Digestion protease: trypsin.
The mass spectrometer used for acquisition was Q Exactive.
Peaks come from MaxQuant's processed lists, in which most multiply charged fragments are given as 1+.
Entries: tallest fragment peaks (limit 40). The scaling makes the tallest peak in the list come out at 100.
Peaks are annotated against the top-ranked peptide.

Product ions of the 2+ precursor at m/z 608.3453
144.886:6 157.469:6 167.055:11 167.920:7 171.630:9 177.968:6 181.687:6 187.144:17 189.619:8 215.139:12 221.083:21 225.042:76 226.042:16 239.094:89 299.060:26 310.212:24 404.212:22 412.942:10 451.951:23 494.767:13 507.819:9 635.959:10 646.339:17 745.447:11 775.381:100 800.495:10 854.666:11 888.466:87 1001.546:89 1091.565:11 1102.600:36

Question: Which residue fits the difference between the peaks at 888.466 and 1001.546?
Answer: The gap comes to 113.080. The residue that fits is leucine or isoleucine (L/I), residue mass 113.084.

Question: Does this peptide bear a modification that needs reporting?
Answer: No, none.

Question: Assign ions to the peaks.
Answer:
y3	404.212
y5	646.339
y6	775.381
y7	888.466
y8	1001.546
y9	1102.600
b2	215.139
b3-H2O	310.212
a2	187.144

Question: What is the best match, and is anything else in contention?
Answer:
  ITLLEELQEK (prob. 99%)